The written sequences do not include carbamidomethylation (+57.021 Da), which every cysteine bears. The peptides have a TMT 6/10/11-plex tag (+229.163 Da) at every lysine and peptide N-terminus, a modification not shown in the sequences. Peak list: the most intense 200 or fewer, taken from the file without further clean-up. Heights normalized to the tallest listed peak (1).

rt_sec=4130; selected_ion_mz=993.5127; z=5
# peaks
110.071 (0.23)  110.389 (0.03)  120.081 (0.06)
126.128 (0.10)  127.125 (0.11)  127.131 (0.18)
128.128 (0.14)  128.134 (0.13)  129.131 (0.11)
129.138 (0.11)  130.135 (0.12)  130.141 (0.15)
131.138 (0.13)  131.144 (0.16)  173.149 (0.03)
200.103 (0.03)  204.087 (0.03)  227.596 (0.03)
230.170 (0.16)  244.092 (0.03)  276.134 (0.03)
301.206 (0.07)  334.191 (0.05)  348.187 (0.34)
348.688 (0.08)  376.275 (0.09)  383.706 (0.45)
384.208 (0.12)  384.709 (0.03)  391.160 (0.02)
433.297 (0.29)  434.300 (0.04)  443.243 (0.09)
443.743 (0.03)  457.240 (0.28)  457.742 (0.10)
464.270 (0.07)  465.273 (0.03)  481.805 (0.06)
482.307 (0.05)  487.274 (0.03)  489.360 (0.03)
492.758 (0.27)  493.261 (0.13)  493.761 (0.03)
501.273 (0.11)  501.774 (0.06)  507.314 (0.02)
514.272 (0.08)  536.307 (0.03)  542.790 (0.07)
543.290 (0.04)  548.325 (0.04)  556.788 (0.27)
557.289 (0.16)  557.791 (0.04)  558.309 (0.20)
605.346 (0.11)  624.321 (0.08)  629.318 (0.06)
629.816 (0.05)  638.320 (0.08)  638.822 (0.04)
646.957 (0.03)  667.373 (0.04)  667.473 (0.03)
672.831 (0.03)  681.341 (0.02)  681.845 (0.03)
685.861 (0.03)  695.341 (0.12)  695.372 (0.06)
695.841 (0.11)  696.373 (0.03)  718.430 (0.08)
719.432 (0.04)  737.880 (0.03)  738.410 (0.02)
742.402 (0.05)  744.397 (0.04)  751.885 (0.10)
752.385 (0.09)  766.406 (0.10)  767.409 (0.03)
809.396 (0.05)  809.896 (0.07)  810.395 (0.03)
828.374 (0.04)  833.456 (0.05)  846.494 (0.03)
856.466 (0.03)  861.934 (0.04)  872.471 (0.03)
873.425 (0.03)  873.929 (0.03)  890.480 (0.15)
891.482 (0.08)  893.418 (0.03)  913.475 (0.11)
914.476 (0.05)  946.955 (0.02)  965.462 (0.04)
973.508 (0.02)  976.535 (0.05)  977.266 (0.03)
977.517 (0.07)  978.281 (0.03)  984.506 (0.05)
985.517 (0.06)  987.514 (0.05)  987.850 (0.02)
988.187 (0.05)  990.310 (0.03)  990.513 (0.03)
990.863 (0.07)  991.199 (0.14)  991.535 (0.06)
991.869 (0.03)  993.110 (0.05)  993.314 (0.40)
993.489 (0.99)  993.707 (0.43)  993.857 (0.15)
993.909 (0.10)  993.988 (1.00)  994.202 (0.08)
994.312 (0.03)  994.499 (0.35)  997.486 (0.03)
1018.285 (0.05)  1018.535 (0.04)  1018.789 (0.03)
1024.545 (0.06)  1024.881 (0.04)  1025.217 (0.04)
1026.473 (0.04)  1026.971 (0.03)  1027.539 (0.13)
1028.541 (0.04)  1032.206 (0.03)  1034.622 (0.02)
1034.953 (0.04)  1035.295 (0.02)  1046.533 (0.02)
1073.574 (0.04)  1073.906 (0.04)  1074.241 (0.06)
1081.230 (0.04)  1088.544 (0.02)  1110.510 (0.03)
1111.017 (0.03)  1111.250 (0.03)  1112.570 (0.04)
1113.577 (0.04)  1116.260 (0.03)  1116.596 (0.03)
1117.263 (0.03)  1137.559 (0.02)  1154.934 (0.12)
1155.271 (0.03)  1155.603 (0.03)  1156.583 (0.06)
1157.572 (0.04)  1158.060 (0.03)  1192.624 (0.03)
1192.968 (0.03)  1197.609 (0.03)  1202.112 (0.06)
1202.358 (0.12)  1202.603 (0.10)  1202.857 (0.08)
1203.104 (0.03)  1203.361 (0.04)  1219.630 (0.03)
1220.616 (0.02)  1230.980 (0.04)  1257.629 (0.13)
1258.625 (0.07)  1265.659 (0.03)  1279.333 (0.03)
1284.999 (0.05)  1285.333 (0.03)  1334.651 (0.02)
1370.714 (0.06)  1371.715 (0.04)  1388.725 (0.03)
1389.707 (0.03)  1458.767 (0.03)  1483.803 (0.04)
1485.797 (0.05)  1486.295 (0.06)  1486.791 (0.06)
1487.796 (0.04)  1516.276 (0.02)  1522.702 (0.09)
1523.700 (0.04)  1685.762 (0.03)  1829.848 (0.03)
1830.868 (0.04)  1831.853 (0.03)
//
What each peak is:
* 376.275 = y1
* 433.297 = y2
* 548.325 = y3
* 605.346 = y4
* 718.430 = y5
* 833.456 = y6
* 890.480 = y7
* 1027.539 = y8
* 514.272 = y8^2
* 1156.583 = y9
* 1257.629 = y10
* 629.318 = y10^2
* 1370.714 = y11
* 685.861 = y11^2
* 1483.803 = y12
* 742.402 = y12^2
* 1485.797 = y23^2
* 990.863 = y23^3
* 1024.545 = y24^3
* 1073.574 = y25^3
* 1116.260 = y26^3
* 487.274 = b3
* 558.309 = b4
* 695.372 = b5
* 348.187 = b5^2
* 766.406 = b6
* 383.706 = b6^2
* 913.475 = b7
* 457.240 = b7^2
* 984.506 = b8
* 492.758 = b8^2
* 1112.570 = b9
* 556.788 = b9^2
* 638.320 = b10^2
* 695.341 = b11^2
* 751.885 = b12^2
* 809.396 = b13^2
* 873.425 = b14^2
* 946.955 = b15^2
* 997.486 = b16^2
* 872.471 = y7-H2O
* 1265.659 = b19-NH3^2
* 667.373 = a5
* 738.410 = a6
* 200.103 = int(AQ)
* 244.092 = int(DQ)
* 276.134 = int(QF)
* 391.160 = int(DQF)
* 667.473 = int(PVKI)
* 110.071 = immonium H
* 120.081 = immonium F
* 230.170 = intact tag
* 126.128 = reporter
* 127.125 = reporter
* 127.131 = reporter
* 128.128 = reporter
* 128.134 = reporter
* 129.131 = reporter
* 129.138 = reporter
* 130.135 = reporter
* 130.141 = reporter
* 131.138 = reporter
* 131.144 = reporter
* 348.688 = b5^2 iso1
* 384.208 = b6^2 iso1
* 384.709 = b6^2 iso2
* 434.300 = y2 iso1
* 457.742 = b7^2 iso1
* 493.261 = b8^2 iso1
* 493.761 = b8^2 iso2
* 557.289 = b9^2 iso1
* 557.791 = b9^2 iso2
* 629.816 = y10^2 iso1
* 638.822 = b10^2 iso1
* 695.841 = b11^2 iso1
* 696.373 = b5 iso1
* 719.432 = y5 iso1
* 752.385 = b12^2 iso1
* 767.409 = b6 iso1
* 809.896 = b13^2 iso1
* 810.395 = b13^2 iso2
* 873.929 = b14^2 iso1
* 891.482 = y7 iso1
* 914.476 = b7 iso1
* 985.517 = b8 iso1
* 991.199 = y23^3 iso1
* 991.535 = y23^3 iso2
* 991.869 = y23^3 iso3
* 1024.881 = y24^3 iso1
* 1025.217 = y24^3 iso2
* 1028.541 = y8 iso1
* 1073.906 = y25^3 iso1
* 1074.241 = y25^3 iso2
* 1113.577 = b9 iso1
* 1116.596 = y26^3 iso1
* 1258.625 = y10 iso1
* 1371.715 = y11 iso1
* 1486.295 = y23^2 iso1
* 1486.791 = y23^2 iso2
Proposed peptide: EGAAHAFAQYNLDQFTPVKIEGYEDQVLITEHGDLGN[Deamidated]GK, 0.99
Modified residues: deamidation on N37
Calculated mass: 4962.5284 Da
Mass error: -0.3 ppm
Bonds covered: 26 of 38
Species: Mus musculus

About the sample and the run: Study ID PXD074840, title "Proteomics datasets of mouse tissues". Sample organism: Mus musculus. The sample: strain: C57BL/6N; sex: male and female mixed in TMT set. Digest: trypsin. Spectra were acquired by HCD fragmentation; the instrument was Orbitrap Exploris 240.